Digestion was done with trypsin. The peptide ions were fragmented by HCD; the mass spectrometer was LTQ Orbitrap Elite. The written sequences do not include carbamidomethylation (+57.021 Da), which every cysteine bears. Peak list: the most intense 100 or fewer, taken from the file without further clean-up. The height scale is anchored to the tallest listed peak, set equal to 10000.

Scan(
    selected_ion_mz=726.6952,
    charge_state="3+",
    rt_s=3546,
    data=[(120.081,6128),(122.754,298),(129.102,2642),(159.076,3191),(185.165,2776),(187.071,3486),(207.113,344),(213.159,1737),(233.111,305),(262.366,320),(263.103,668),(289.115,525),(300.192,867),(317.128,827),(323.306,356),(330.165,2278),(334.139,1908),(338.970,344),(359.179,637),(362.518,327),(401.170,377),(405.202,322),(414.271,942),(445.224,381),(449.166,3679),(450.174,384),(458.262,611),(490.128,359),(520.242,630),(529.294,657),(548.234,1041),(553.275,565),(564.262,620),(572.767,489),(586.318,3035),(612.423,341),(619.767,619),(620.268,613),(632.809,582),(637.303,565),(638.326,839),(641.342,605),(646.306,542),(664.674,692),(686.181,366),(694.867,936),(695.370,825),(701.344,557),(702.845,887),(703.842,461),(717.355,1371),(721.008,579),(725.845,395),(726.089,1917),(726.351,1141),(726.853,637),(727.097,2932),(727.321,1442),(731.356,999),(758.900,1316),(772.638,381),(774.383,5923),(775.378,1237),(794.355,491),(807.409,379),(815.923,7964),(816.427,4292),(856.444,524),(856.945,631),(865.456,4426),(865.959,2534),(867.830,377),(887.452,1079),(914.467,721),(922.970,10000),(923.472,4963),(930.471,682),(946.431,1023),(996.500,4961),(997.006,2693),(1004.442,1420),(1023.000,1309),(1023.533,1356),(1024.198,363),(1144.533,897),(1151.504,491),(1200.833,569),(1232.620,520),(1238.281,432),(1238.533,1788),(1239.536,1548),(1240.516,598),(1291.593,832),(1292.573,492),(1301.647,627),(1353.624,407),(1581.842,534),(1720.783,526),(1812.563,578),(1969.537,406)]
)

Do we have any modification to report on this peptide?
No.

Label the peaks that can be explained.
120.081 immonium F; 159.076 a2; 187.071 b2; 233.111 y2; 263.103 internal FD; 317.128 internal GMGA; 330.165 y3; 334.139 b3; 359.179 y7²⁺; 449.166 b4; 450.174 b4 M+1; 458.262 y4; 520.242 a5; 529.294 y5; 548.234 b5; 564.262 b10-NH3²⁺; 572.767 b10²⁺; 586.318 y6; 637.303 b11-H2O²⁺; 646.306 b11²⁺; 694.867 y13²⁺; 695.370 y13²⁺ M+1; 702.845 b12²⁺; 717.355 y7; 721.008 precursor-NH3³⁺; 731.356 b13²⁺; 758.900 y14²⁺; 774.383 y8; 807.409 y15-NH3²⁺; 815.923 y15²⁺; 816.427 y15²⁺ M+1; 856.444 y16-H2O²⁺; 856.945 y16-NH3²⁺; 865.456 y16²⁺; 865.959 y16²⁺ M+1; 887.452 y9; 914.467 y17-NH3²⁺; 922.970 y17²⁺; 923.472 y17²⁺ M+1; 946.431 b8; 996.500 y18²⁺; 997.006 y18²⁺ M+1; 1023.000 b19²⁺; 1144.533 b10; 1232.620 y12; 1291.593 b11; 1720.783 b16

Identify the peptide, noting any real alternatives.
DAFDVNQRPTFLGMGAKPVD
Match confidence: 99%

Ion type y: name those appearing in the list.
y2, y3, y4, y5, y6, y7, y8, y9, y12, y13, y14, y15, y16, y17 and y18.